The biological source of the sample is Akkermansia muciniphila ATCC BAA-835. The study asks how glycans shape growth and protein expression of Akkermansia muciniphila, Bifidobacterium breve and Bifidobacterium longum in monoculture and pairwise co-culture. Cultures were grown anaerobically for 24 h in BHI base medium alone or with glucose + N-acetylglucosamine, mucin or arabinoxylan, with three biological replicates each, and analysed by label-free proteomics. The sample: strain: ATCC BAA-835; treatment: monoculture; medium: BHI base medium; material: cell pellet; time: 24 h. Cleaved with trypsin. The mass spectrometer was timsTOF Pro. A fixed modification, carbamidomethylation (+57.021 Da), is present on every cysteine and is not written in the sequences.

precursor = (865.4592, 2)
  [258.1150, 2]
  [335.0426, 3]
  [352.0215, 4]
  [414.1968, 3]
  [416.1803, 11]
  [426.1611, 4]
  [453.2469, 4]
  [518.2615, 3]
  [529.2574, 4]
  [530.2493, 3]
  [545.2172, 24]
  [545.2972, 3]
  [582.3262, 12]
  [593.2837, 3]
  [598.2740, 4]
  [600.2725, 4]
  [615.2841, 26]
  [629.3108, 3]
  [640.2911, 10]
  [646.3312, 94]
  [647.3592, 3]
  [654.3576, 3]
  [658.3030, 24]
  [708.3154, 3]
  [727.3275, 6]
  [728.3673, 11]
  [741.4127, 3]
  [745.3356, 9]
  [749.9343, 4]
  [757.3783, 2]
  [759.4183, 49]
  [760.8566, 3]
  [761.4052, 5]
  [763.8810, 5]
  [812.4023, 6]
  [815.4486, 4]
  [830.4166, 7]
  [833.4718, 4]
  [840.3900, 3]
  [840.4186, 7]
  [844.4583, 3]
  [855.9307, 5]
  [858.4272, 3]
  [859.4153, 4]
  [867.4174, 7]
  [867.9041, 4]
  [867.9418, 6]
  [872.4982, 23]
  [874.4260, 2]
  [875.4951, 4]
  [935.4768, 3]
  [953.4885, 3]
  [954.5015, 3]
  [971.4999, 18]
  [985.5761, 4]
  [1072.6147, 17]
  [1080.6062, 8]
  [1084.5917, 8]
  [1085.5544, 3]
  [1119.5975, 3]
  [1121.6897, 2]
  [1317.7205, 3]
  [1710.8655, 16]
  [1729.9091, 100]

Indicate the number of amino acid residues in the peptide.
It contains 15 residues.

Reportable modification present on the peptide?
Yes, it has oxidation on M14.

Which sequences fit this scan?
TEGQEISLLLPNLM[Oxidation]R
Assignment confidence: high
Could also be: none in contention

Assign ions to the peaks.
416.18 is b4 | 545.22 is b5 | 629.31 is y5-NH3 | 640.29 is b6-H2O | 646.33 is y5 | 658.30 is b6 | 727.33 is b7-H2O | 741.41 is y13-H2O²⁺ | 745.34 is b7 | 759.42 is y6 | 840.42 is b8-H2O | 858.43 is b8 | 872.50 is y7 | 953.49 is b9-H2O | 971.50 is b9 | 985.58 is y8 | 1072.61 is y9 | 1084.59 is b10 | 1729.91 is precursor

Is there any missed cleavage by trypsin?
It has none.

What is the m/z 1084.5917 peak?
That peak, m/z 1084.5917, is b10: the first 10 residues (TEGQEISLLL), charge 1+.